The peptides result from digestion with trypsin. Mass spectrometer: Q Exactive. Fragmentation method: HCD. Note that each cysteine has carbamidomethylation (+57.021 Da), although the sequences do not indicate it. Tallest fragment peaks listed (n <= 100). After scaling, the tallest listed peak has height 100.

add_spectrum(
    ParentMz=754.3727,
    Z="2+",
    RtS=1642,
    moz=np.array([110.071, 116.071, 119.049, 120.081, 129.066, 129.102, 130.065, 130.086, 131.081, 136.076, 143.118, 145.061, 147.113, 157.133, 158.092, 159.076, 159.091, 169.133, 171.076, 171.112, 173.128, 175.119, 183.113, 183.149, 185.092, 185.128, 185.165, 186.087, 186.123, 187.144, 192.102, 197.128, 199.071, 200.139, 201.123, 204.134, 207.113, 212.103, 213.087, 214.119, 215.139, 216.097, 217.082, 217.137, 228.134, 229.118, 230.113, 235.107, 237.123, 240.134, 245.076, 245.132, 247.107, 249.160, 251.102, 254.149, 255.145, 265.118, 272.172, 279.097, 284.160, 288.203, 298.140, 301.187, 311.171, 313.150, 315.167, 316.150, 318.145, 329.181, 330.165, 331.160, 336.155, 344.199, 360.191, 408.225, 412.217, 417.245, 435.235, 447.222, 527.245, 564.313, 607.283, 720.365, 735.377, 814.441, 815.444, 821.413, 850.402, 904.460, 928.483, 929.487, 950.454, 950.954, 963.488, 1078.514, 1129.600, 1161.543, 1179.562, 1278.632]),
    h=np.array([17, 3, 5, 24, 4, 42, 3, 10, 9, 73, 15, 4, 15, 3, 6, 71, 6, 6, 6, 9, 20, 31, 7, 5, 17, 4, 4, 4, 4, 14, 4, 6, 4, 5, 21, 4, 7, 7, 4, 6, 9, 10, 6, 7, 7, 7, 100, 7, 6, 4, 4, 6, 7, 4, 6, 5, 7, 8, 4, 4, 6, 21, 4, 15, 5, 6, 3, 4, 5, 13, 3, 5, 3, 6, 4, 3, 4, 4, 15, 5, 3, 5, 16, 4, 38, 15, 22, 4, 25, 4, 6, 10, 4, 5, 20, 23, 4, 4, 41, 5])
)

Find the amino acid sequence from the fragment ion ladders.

Since the precursor at m/z 754.3727 has charge 2+, its neutral mass is 1506.731 Da.

y fragments, read from the C-terminus, starting with one water and one proton (19.018):
y1 175.119: +156.101 = R
y2 288.203: +113.084 = L/I
y3 417.245: +129.042 = E
y4 564.313: +147.068 = F
y6 735.377: +171.064 = perhaps G + N (order unknown)
y7 850.402: +115.025 = D
y8 963.488: +113.086 = L/I
y9 1078.514: +115.026 = D
y10 1179.562: +101.048 = T
y11 1278.632: +99.070 = V
End of the y ladder to MH+: 229.11 = perhaps Q + T (order unknown)

The b series is read from the N-terminus and starts from a proton (1.007):
b2 159.076: +158.069 = perhaps A + S, or G + T (order unknown)
b3 230.113: +71.037 = A
b4 329.181: +99.068 = V

What the steps support is (158.069 Da)AVTDLD(171.064 Da)FELR; they leave the rest open. Mass does not tell L from I, so L stands for either.

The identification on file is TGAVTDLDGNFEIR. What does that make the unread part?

- TG: calculated 158.069, observed 158.069
- GN: calculated 171.064, observed 171.064
Its calculated mass is 1506.731 Da, and the precursor gives 1506.731.

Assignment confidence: confident
Labelled peaks: 120.081 immonium F, 129.066 int. GA, 131.081 a2, 143.118 int. AV-28, 158.092 y1-17, 159.076 b2, 171.112 int. AV, 173.128 int. VT-28, 175.119 y1, 183.113 int. VT-18, 199.071 int. TD-18, 201.123 int. VT, 212.103 b3-18, 217.082 int. TD, 228.134 int. GAV, 229.118 int. DL, 230.113 b3, 288.203 y2, 298.140 int. VTD-18, 301.187 a4, 311.171 b4-18, 316.150 int. VTD, 329.181 b4, 330.165 int. TDL, 412.217 b5-18, 417.245 y3, 527.245 b6-18, 564.313 y4, 735.377 y6, 850.402 y7, 963.488 y8, 1078.514 y9, 1161.543 y10-18, 1179.562 y10, 1278.632 y11